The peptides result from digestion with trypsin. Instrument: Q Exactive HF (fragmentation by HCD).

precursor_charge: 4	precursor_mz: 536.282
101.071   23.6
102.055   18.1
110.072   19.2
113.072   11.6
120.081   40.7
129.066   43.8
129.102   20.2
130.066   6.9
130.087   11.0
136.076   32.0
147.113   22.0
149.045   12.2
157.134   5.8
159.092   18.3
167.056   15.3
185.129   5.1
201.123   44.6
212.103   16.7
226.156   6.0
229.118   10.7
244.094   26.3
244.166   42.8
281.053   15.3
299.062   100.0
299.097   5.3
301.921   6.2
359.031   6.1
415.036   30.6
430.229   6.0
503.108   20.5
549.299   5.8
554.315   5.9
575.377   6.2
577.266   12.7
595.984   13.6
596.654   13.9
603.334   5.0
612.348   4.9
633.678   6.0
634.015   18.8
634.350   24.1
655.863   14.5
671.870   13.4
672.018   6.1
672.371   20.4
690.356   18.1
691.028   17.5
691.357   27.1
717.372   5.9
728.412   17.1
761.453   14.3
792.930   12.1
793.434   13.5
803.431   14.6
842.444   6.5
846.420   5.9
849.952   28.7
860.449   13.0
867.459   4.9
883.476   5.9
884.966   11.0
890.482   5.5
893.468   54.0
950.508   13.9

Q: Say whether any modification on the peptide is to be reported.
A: No, none to report.

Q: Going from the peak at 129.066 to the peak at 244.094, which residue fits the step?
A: A gap of 115.028 fits aspartate (D), residue mass 115.027.

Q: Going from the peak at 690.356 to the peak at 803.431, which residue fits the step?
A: It works out to 113.075, which fits leucine or isoleucine (L/I) (residue mass 113.084).

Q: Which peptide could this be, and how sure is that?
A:
1. AGDLSNELVRHFLIECTPK (confident, 99%)

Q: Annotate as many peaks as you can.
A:
m/z 147.113: y1
m/z 244.166: y2
m/z 577.266: y5
m/z 690.356: y6
m/z 803.431: y7
m/z 950.508: y8
m/z 671.870: y11++
m/z 728.412: y12++
m/z 792.930: y13++
m/z 849.952: y14++
m/z 893.468: y15++
m/z 595.984: y15+++
m/z 633.678: y16+++
m/z 672.018: y17+++
m/z 691.028: y18+++
m/z 129.066: b2
m/z 244.094: b3
m/z 129.102: y1-H2O
m/z 130.087: y1-NH3
m/z 226.156: y2-H2O
m/z 884.966: y15-NH3++
m/z 101.071: a2
m/z 201.123: int. LS
m/z 229.118: int. DL
m/z 102.055: imm E
m/z 110.072: imm H
m/z 120.081: imm F
m/z 672.371: y11++ M+1
m/z 691.357: y18+++ M+1
m/z 793.434: y13++ M+1